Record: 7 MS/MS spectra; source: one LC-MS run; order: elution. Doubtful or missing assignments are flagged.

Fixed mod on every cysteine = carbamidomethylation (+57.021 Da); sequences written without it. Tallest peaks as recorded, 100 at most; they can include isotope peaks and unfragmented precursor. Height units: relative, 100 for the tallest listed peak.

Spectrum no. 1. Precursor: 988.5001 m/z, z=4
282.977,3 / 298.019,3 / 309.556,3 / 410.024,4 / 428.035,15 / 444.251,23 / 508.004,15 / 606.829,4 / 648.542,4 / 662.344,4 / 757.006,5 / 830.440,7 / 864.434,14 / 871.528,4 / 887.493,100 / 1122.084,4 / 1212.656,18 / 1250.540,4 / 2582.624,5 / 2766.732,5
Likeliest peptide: HSKPTQANPQGGISNQEAPIHVSNVM[Oxidation]PLDPKTGEVTR, 60%
Labelled peaks: 662.344 (y6); 887.493 (y8); 444.251 (y8^2+); 1212.656 (y11); 606.829 (y11^2+); 864.434 (b8)

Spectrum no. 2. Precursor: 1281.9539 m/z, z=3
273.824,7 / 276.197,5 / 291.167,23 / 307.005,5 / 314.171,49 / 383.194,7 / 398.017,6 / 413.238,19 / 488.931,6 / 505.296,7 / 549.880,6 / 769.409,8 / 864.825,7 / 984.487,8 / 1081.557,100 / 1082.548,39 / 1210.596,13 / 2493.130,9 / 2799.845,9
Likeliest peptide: ALEVLSQSTSAGTDHGYSSATQTVELEPNTTYTLSGK, 60%
Labelled peaks: 291.167 (y3); 505.296 (y5); 769.409 (y7); 984.487 (y9); 1081.557 (y10); 1210.596 (y11); 314.171 (b3); 413.238 (b4)

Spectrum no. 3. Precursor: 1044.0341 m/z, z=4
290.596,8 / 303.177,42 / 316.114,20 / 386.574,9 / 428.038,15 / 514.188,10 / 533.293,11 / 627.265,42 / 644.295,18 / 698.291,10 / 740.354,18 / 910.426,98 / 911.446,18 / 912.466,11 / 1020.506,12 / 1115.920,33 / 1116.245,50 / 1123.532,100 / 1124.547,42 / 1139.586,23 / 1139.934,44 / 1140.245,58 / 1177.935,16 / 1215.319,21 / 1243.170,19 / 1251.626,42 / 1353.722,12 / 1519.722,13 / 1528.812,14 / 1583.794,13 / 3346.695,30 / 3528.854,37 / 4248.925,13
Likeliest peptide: NTDEALLAYQNGYVHLHTRVAVAANSLKNVTFTEEQR, 60%
Labelled peaks: 303.177 (y2); 910.426 (y7); 1123.532 (y9); 1251.626 (y10); 1115.920 (y29^3+); 1139.586 (y30^3+); 644.295 (b6); 514.188 (b5-NH3); 627.265 (b6-NH3); 740.354 (b7-NH3); 3346.695 (b31-H2O); 316.114 (internal DEA); 1116.245 (y29^3+ isotope)

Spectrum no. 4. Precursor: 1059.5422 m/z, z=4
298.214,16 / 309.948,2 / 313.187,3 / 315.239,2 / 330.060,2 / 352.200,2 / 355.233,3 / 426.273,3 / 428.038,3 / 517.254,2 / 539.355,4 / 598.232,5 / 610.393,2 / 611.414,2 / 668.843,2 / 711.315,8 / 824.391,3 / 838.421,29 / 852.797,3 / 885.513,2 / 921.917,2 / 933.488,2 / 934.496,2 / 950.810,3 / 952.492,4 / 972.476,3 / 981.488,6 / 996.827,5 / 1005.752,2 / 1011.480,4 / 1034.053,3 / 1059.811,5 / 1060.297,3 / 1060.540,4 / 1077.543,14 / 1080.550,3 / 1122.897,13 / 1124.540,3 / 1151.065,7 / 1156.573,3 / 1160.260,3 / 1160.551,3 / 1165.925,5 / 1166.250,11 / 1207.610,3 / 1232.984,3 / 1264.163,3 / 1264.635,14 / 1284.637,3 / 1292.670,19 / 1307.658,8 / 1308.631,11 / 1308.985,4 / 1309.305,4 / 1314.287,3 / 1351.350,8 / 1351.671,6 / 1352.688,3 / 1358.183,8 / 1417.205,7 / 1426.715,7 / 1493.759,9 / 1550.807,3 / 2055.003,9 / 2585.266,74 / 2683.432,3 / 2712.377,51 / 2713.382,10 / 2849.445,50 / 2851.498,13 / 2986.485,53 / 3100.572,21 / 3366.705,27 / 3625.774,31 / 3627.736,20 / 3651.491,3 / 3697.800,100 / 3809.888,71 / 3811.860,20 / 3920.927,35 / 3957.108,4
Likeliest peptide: ALLQLAMEHEIHHKGNLFVYVREMGHTELPFYQQR, 90%
PTMs: none
Calculated mass: 4234.1357 Da
Precursor mass error: +0.9 ppm
Order taken from the database: A1-L3, M7-I11, K14-T27, E28-L29, P30-R35
Labelled peaks: 838.421 (y6); 1080.550 (y8); 2712.377 (y22); 2849.445 (y23); 2986.485 (y24); 1493.759 (y24^2+); 3625.774 (y29); 3809.888 (y31); 298.214 (b3); 426.273 (b4); 539.355 (b5); 610.393 (b6); 3920.927 (y32-NH3); 313.187 (internal QLA); 355.233 (internal LLQ); 517.254 (internal HEIH); 2713.382 (y22 isotope)

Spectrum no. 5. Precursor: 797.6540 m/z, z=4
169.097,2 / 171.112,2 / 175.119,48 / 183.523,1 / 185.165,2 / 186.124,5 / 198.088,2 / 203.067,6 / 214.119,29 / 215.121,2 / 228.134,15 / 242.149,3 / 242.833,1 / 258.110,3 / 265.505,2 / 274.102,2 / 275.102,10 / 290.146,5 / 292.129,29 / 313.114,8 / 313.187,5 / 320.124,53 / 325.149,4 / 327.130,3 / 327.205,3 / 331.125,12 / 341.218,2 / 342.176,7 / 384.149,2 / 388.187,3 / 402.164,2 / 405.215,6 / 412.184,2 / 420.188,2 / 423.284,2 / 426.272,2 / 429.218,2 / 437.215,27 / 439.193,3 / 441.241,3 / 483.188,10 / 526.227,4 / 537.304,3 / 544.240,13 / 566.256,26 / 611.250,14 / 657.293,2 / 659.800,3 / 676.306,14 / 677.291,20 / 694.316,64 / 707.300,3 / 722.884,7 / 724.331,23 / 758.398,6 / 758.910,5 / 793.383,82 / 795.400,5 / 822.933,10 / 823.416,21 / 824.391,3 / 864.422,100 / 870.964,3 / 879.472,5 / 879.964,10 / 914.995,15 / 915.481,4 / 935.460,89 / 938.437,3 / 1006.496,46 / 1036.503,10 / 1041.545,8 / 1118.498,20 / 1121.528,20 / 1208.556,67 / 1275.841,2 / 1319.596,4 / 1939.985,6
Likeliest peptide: GGTEVHFGEFGIQALEASWITNRQIEAAR, 90%
PTMs: none
Calculated mass: 3186.5847 Da
Precursor mass error: +0.7 ppm
Order taken from the database: G1-V5, H6-G11, I12-Q13, S18-A28
Labelled peaks: 175.119 (y1); 722.884 (y12^2+); 758.398 (y13^2+); 822.933 (y14^2+); 879.472 (y15^2+); 914.995 (y16^2+); 915.481 (y24^3+); 1118.498 (b11); 429.218 (y4-NH3); 1041.545 (y9-NH3); 870.964 (y15-NH3^2+); 1939.985 (y17-NH3); 198.088 (b3-H2O); 327.130 (b4-H2O); 793.383 (precursor-NH3^4+); 313.187 (internal IQA); 426.272 (internal IQAL)

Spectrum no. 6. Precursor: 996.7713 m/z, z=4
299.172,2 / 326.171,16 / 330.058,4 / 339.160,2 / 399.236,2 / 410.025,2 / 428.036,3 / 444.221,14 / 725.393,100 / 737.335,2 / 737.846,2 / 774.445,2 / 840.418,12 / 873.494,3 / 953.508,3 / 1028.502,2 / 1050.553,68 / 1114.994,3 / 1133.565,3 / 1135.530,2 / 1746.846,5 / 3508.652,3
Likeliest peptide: GETAAIM[Oxidation]NDRSVETVVGMLAVLKAGAAYVPLDPALPGDR, 40%; alternatively GETAAIMNDRSVETVVGM[Oxidation]LAVLKAGAAYVPLDPALPGDR, 15%
Labelled peaks under the best match: 444.221 (y4); 725.393 (y7); 840.418 (y8); 953.508 (y9); 1050.553 (y10); 1746.846 (b17); 737.335 (b14-H2O^2+); 326.171 (internal PLD)

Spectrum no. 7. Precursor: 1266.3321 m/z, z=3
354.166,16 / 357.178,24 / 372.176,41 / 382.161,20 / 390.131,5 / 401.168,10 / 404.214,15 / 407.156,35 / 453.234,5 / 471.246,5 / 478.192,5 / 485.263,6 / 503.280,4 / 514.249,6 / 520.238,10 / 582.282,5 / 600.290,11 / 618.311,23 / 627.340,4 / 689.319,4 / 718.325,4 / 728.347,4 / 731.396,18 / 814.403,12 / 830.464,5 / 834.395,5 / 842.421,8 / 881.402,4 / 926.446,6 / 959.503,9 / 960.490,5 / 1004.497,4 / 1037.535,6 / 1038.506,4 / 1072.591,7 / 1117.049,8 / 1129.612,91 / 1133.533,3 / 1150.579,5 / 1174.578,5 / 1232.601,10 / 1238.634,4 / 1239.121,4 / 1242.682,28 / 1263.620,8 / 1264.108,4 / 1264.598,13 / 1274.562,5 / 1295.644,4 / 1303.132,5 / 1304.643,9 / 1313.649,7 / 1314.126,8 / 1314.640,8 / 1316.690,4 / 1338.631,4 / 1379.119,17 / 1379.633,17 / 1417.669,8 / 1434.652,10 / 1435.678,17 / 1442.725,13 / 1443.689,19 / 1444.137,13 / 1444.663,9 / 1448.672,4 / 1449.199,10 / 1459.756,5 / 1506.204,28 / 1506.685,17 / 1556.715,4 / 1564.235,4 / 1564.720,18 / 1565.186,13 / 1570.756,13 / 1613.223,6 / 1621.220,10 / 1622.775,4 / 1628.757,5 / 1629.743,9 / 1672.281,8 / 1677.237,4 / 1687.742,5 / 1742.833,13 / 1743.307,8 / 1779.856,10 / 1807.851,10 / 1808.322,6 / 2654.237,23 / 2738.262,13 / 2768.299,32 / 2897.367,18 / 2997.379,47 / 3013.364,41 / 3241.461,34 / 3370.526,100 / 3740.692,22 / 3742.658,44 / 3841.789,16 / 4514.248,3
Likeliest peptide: ISVTYEGLVHDVEQGSTILLDDGLIGLEVLDVDAAK, 90%
PTMs: none
Calculated mass: 3795.9670 Da
Precursor mass error: +2.0 ppm
Order taken from the database: I1-E13, Q14-G15, S16-I25, D33-K36
Labelled peaks: 404.214 (y4); 503.280 (y5); 618.311 (y6); 731.396 (y7); 830.464 (y8); 959.503 (y9); 1072.591 (y10); 1129.612 (y11); 1442.725 (b13); 814.403 (b15^2+); 471.246 (y9-H2O^2+); 357.178 (internal VEQ); 401.168 (internal LDDG)

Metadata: The enzyme used for digestion was trypsin.